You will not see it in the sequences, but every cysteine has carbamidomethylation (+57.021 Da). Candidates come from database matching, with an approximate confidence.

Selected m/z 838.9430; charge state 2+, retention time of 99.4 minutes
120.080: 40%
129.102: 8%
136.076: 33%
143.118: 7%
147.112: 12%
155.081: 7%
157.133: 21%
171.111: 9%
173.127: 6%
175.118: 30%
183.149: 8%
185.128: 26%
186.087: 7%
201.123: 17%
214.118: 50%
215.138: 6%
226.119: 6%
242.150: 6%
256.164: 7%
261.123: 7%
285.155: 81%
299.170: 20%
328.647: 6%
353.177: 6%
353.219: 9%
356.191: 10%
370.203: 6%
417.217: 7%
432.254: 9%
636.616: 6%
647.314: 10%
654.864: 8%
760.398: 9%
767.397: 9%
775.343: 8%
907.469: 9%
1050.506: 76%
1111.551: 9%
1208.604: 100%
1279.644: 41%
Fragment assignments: 175.12 (y1 +R) | 417.22 (y3 +QN) | 647.31 (y5 +TE) | 760.40 (y6 +I) | 907.47 (y7 +F) | 1111.55 (y9 +GF) | 1208.60 (y10 +P) | 1279.64 (y11 +A) | 214.12 (b2 +VN) | 285.16 (b3 +A) | 155.08 (PG internal) | 157.13 (AI-CO internal) | 185.13 (AI internal) | 186.09 (NA internal) | 215.14 (IT internal) | 226.12 (APG internal) | 256.16 (AIA internal) | 299.17 (NAI internal) | 353.22 (AIAP internal) | 370.20 (NAIA internal) | 120.08 (immonium F)
Assignment: VNAIAPGFFITEQNR - 0.95
Mods: none; Formula: C76H117N21O22; Monoisotopic mass: 1675.8682 Da; Mass error: +1.9 ppm; Matched intensity: 67%; Backbone bonds with an ion: 10 of 14; Precursor neutral mass: 1675.871 Da

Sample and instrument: Conditions of this sample: organism: human gut metagenome; material: feces. Proteins were digested with trypsin. The mass spectrometer was Q Exactive HF.